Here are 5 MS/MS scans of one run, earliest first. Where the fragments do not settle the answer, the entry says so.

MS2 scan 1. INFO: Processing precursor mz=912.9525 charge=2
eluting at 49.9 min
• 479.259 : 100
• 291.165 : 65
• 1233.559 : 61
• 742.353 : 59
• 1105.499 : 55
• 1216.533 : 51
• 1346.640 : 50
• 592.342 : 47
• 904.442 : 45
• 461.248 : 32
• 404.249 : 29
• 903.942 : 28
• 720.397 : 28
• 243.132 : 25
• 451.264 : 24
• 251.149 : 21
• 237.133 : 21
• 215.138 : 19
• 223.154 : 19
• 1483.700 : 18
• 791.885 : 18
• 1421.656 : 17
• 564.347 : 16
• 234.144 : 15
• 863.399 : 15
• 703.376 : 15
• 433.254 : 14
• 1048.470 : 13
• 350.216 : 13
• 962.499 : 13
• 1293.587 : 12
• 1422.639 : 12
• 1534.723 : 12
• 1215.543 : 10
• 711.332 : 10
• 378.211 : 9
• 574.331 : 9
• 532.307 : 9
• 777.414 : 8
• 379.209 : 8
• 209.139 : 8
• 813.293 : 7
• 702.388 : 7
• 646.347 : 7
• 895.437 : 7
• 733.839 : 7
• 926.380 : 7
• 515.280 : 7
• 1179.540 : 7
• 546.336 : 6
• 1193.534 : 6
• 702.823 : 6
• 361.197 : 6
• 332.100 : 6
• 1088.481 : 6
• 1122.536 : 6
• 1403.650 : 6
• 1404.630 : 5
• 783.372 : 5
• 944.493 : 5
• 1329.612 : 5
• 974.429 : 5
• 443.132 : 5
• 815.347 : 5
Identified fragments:
479.259 b4
291.165 y3
1233.559 y12
742.353 y14²⁺
1105.499 y11
1216.533 y12-NH3
1346.640 y13
592.342 b5
904.442 p-NH3²⁺
461.248 b4-H2O
404.249 y4
903.942 p-H2O²⁺
720.397 b6
243.132 b2
451.264 a4
251.149 HL internal
237.133 VH internal
215.138 a2
223.154 HL-CO internal
1483.700 y14
791.885 y15²⁺
1421.656 b13
564.347 a5
234.144 y2
863.399 y8
703.376 y7
1048.470 y10
350.216 IVH internal
962.499 b9
1293.587 b12
1534.723 b14
1215.543 y12-H2O
711.332 b13²⁺
574.331 b5-H2O
532.307 y5
777.414 b7
379.209 HLQ internal
209.139 VH-CO internal
702.388 b6-H2O
646.347 y6
733.839 y14-NH3²⁺
515.280 y5-NH3
1179.540 b11
702.823 b13-NH3²⁺
332.100 C[+57.0215]GN internal
1088.481 y11-NH3
1122.536 b10
1403.650 b13-H2O
1404.630 b13-NH3
783.372 y15-NH3²⁺
944.493 b9-H2O
1329.612 y13-NH3
974.429 y9-NH3
Interpretation: EIVHLQGGQC[+57.0215]GNQIGSK (prob. 0.75)
Observed mass: 1823.890 Da

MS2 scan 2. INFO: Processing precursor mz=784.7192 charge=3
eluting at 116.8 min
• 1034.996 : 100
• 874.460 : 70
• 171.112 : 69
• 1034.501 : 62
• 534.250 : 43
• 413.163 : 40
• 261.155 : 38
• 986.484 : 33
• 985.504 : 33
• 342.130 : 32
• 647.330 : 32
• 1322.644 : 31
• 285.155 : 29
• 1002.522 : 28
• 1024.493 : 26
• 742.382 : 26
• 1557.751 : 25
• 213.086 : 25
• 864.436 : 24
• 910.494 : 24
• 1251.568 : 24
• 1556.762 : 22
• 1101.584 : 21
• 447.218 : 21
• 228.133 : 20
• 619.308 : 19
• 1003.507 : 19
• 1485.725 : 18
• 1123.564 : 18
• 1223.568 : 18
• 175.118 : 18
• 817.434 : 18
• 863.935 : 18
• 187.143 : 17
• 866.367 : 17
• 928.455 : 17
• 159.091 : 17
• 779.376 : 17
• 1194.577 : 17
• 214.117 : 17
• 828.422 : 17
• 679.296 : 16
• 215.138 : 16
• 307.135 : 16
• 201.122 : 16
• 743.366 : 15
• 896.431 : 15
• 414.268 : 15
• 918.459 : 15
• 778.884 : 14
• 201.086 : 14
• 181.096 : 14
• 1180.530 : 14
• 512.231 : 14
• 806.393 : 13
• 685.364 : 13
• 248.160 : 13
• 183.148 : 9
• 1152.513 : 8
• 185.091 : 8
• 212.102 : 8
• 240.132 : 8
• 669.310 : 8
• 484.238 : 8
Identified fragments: no assignments
Interpretation: unknown
Observed mass: 2351.136 Da

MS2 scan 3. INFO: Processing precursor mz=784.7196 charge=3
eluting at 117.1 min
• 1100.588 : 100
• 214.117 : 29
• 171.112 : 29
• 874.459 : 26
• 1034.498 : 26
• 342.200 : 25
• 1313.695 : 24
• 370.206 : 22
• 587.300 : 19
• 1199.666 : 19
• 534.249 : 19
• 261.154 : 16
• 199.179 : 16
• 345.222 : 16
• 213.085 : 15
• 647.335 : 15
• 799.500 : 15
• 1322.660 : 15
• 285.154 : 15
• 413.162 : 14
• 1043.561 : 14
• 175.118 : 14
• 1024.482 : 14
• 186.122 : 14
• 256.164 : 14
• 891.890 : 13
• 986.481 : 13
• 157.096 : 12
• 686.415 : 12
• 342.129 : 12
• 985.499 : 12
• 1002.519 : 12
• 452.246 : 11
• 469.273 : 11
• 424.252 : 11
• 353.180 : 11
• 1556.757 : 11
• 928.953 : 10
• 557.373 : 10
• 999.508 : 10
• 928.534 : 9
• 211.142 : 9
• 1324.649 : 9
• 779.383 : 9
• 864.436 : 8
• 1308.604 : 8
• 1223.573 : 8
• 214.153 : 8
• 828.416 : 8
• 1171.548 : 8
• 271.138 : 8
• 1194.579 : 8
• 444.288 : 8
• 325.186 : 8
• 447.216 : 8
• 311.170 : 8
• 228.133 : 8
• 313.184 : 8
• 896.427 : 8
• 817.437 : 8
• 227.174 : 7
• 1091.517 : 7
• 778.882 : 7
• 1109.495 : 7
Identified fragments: no assignments
Interpretation: unidentified
Observed mass: 2351.137 Da

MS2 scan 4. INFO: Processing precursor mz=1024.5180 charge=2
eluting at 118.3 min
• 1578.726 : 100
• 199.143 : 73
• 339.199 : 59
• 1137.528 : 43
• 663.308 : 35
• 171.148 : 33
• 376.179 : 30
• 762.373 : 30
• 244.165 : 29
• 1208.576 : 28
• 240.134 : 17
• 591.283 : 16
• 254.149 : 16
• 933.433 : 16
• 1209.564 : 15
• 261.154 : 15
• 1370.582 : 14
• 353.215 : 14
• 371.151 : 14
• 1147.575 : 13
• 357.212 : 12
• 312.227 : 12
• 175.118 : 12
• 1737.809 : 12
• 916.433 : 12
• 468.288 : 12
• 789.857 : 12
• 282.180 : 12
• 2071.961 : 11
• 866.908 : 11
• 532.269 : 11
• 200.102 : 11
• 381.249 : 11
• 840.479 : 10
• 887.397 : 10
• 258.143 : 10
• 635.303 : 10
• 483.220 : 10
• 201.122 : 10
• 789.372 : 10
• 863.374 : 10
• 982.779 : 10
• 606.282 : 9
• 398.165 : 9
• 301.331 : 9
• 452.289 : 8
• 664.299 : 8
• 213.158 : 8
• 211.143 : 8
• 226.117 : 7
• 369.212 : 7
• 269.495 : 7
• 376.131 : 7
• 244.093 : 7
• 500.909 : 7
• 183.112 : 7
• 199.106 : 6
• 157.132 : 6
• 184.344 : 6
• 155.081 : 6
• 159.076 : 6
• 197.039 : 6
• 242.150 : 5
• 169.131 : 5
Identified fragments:
1578.726 y15
199.143 b2
1137.528 y10
663.308 y6
171.148 a2
376.179 y3
762.373 y7
1208.576 y11
261.154 y2
371.151 PSAD internal
312.227 b3
916.433 y18-H2O²⁺
789.857 y15²⁺
532.269 y5
381.249 b4-H2O
201.122 IS internal
452.289 b5-H2O
213.158 VI internal
369.212 ISAP internal
183.112 IS-H2O internal
159.076 SA internal
Interpretation: VVISAPSADAPMFVMGVN[+0.9840]NK (prob. 0.95)
Precursor error: +4.7 ppm
Observed mass: 2047.021 Da

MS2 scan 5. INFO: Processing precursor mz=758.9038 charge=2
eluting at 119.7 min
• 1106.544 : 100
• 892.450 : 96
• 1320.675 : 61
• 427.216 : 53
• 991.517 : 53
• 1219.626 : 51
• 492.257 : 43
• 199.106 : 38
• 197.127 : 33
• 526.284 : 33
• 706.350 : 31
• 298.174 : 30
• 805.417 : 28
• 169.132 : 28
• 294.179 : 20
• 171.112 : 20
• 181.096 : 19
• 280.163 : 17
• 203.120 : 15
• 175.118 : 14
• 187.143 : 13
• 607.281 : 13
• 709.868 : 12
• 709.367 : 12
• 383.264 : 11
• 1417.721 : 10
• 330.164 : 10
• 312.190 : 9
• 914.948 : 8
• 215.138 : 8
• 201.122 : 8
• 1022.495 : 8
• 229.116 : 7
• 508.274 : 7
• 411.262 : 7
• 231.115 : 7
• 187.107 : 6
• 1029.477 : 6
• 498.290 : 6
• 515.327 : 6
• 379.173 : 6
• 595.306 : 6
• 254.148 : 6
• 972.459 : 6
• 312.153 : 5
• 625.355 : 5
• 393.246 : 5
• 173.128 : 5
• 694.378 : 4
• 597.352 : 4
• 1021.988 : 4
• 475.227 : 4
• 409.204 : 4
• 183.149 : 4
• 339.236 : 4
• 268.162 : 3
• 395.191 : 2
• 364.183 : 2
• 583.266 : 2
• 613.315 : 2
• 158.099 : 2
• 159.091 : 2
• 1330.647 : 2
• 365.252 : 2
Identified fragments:
1106.544 y10
892.450 y8
1320.675 y12
427.216 PTID internal
991.517 y9
1219.626 y11
492.257 y4
199.106 PT internal
197.127 b2
526.284 b5
706.350 y6
298.174 b3
805.417 y7
169.132 a2
294.179 PTI-H2O internal
171.112 PT-CO internal
181.096 PT-H2O internal
280.163 b3-H2O
175.118 y1
187.143 TI-CO internal
607.281 y5
709.868 y13²⁺ 13C
709.367 y13²⁺
383.264 a4
1417.721 y13
330.164 TID internal
312.190 PTI internal
215.138 TI internal
201.122 ID-CO internal
229.116 ID internal
508.274 b5-H2O
411.262 b4
187.107 VS internal
498.290 a5
379.173 y3
312.153 TID-H2O internal
625.355 b6
393.246 b4-H2O
694.378 b7-H2O
597.352 a6
475.227 y4-NH3
613.315 PTIDVS internal
Interpretation: VPTIDVSVVDLTCR (prob. 0.99)
Precursor error: -2.4 ppm
Observed mass: 1515.793 Da

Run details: Digestion enzyme: trypsin. Acquired on Q Exactive with HCD.